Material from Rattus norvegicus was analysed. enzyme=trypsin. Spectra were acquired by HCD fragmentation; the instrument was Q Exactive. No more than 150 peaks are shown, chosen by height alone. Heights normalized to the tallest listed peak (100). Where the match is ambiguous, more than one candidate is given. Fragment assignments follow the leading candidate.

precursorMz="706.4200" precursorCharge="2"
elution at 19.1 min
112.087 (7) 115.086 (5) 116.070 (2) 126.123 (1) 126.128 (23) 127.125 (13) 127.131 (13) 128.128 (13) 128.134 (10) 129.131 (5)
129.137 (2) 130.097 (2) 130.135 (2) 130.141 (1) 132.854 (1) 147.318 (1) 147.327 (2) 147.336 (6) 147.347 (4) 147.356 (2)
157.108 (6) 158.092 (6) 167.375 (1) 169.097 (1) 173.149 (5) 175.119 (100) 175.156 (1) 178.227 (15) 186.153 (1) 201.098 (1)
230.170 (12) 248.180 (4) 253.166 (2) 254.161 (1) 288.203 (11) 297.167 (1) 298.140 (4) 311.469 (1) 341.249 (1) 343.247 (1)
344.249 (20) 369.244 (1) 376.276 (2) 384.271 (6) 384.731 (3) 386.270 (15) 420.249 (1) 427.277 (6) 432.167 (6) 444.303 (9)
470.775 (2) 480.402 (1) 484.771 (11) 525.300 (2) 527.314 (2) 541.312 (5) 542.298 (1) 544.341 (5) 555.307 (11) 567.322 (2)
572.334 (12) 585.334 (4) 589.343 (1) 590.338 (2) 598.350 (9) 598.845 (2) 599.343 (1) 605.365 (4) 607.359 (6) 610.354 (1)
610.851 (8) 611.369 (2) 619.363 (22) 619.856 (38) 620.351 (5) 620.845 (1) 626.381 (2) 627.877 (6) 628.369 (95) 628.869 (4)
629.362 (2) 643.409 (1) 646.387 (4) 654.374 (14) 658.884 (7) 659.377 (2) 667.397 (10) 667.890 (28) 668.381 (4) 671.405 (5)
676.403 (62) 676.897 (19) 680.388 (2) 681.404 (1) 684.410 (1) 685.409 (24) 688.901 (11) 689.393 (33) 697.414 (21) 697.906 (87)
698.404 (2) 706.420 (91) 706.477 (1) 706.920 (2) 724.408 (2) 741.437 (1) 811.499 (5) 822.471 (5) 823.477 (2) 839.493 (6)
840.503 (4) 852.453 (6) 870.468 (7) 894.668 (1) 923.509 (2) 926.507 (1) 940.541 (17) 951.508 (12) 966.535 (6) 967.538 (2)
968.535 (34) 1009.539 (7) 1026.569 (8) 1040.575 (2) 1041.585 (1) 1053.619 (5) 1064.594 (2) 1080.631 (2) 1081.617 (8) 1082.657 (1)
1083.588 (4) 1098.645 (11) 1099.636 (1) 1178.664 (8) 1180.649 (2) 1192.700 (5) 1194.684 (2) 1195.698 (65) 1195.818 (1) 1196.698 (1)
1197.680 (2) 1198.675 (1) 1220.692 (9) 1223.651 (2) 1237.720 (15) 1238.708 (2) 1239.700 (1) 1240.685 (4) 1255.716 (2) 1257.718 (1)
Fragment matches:
112.087 → imm(R-NH3)
126.123 → reporter ion
126.128 → reporter ion
127.125 → reporter ion
127.131 → reporter ion
128.128 → reporter ion
128.134 → reporter ion
129.131 → reporter ion
129.137 → reporter ion
130.135 → reporter ion
130.141 → reporter ion
157.108 → y1-H2O
158.092 → y1-NH3
169.097 → internal-PA
175.119 → y1
230.170 → whole tag
298.140 → internal-PAE
384.731 → b5^2
386.270 → b1
420.249 → b6^2
427.277 → y3-NH3
444.303 → y3
484.771 → b7^2
541.312 → b8^2
544.341 → a3
555.307 → b3-NH3
567.322 → internal-PAELR
572.334 → b3
610.354 → b9-H2O^2
610.851 → b9-NH3^2
619.363 → b9^2
643.409 → a4
654.374 → b4-NH3
671.405 → b4
697.414 → parent-H2O^2
697.906 → parent-NH3^2
698.404 → parent-NH3^2 iso1
706.420 → parent^2
706.920 → parent^2 iso1
724.408 → y6-NH3
741.437 → y6
811.499 → a6
822.471 → b6-NH3
823.477 → b6-NH3 iso1
839.493 → b6
840.503 → b6 iso1
940.541 → a7
951.508 → b7-NH3
968.535 → b7
1009.539 → y9-NH3
1026.569 → y9
1053.619 → a8
1064.594 → b8-NH3
1081.617 → b8
1220.692 → b9-NH3
1237.720 → b9
Rank 1: (tmt)-RGEVPAELRR
ID confidence: confident
Modified residues: a TMT 6/10/11-plex tag on the N-terminus
Calculated mass: 1410.8258 Da
Precursor error: -0.3 ppm
Bonds covered: 8 of 9
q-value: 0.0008
Taxon: Rattus norvegicus